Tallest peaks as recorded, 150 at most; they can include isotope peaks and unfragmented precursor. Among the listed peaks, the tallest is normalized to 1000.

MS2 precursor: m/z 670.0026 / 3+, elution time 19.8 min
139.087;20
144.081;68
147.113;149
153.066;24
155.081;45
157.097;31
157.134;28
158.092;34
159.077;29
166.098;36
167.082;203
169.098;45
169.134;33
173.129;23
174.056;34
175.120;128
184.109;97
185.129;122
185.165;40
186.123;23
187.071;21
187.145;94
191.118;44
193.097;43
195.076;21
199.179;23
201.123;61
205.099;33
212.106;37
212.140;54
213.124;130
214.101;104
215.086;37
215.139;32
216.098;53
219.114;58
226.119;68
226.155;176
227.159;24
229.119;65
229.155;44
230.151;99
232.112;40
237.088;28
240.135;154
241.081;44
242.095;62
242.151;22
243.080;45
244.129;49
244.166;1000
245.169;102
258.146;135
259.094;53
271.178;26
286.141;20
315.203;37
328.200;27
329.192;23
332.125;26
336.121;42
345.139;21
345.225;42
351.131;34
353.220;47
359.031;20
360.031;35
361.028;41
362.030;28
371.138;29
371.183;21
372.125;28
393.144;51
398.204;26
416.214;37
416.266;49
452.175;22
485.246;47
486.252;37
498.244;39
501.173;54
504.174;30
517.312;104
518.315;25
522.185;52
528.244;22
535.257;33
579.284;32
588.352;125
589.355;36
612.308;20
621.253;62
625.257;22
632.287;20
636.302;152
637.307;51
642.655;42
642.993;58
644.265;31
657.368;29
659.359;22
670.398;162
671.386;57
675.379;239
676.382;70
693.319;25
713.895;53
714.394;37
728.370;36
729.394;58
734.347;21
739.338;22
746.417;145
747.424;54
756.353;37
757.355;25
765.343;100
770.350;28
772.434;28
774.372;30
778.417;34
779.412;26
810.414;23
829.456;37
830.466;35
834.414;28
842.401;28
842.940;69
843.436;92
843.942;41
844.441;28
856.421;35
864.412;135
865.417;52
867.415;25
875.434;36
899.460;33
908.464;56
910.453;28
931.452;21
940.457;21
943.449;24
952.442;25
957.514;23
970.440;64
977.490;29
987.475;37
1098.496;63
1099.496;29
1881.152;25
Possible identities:
  (cam)-VTIDKDNSTIVEGYGDPK (prob. 90%)
Mods: carbamidomethylation on the N-terminus
Precursor mass error: +3.1 ppm
Bond coverage: 10 of 17
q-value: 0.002
Taxon: Nitrospira moscoviensis
Precursor neutral mass: 2006.986 Da
Ions assigned: {"147.113": "y1", "157.097": "b1", "226.155": "y2-18", "227.159": "y2-18+i", "230.151": "a2", "240.135": "b2-18", "244.166": "y2", "245.169": "y2+i", "258.146": "b2", "286.141": "internal VEG", "336.121": "internal YGD", "353.220": "b3-18", "393.144": "internal GYGD", "398.204": "y4-18", "416.214": "y4", "579.284": "y5", "636.302": "y6", "637.307": "y6+i", "765.343": "y7", "864.412": "y8", "865.417": "y8+i", "867.415": "y16-17^2", "931.452": "b17^2", "977.490": "y9"}

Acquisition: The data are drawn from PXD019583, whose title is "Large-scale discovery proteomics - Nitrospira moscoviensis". Origin (species): Nitrospira moscoviensis. Sample details: strain: M-1; genome: NZ_CP011801.1; material: cells; medium: NOB mineral salts medium with nitrite; setting: membrane bioreactor, steady state; extract: membrane protein fraction (DDM solubilised). Digestion was done with trypsin. Run on Q Exactive.